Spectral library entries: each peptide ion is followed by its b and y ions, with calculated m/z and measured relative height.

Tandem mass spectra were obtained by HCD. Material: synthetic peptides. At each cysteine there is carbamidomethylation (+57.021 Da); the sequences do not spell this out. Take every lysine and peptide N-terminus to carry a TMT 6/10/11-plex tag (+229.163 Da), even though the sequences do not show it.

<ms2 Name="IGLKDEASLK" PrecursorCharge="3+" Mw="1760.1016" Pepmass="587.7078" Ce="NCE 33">
<peak_mz>343.254 376.276 400.276 435.812 489.360 493.326 557.847 576.392 593.366 624.882 636.882 647.429 681.424 693.424 709.935 776.472 891.498</peak_mz>
<rel_int>22.7 18.2 4.5 9.1 9.1 100.0 45.5 18.2 18.2 9.1 13.6 18.2 4.5 9.1 54.5 31.8 4.5</rel_int>
<ann>"b1" "y1" "b2" "b4++" "y2" "b5++" "b6++" "y3" "b7++" "y7++" "b8++" "y4" "y8++" "b9++" "y9++" "y5" "y6"</ann>
</ms2>

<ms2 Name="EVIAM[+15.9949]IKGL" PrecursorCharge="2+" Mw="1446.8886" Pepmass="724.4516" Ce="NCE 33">
<peak_mz>359.213 458.281 546.381 571.365 630.393 642.402 658.904 659.465 789.438 806.501 877.538 902.522 990.622 1089.690</peak_mz>
<rel_int>94.0 99.0 49.0 100.0 81.0 56.0 38.0 22.0 21.0 14.0 43.0 15.0 28.0 21.0</rel_int>
<ann>"b1" "b2" "y3" "b3" "b7++" "b4" "b8++" "y4" "b5" "y5" "y6" "b6" "y7" "y8"</ann>
</ms2>

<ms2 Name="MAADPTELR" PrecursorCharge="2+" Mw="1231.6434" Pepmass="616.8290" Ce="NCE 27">
<peak_mz>175.119 288.203 361.211 432.248 503.285 615.346 618.312 801.410 816.412 872.447 945.455 1058.539</peak_mz>
<rel_int>6.0 18.0 4.0 2.0 2.0 98.0 100.0 1.0 1.0 3.0 11.0 2.0</rel_int>
<ann>"y1" "y2" "b1" "b2" "b3" "y5" "b4" "y7" "b6" "y8" "b7" "b8"</ann>
</ms2>

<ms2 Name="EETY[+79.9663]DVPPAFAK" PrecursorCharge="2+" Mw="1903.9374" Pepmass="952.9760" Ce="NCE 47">
<peak_mz>359.213 376.276 447.313 488.255 589.303 594.381 665.418 762.471 832.333 859.524 947.360 1046.428</peak_mz>
<rel_int>100.0 83.0 46.0 76.0 36.0 32.0 14.0 38.0 15.0 44.0 85.0 7.0</rel_int>
<ann>"b1" "y1" "y2" "b2" "b3" "y3" "y4" "y5" "b4" "y6" "b5" "b6"</ann>
</ms2>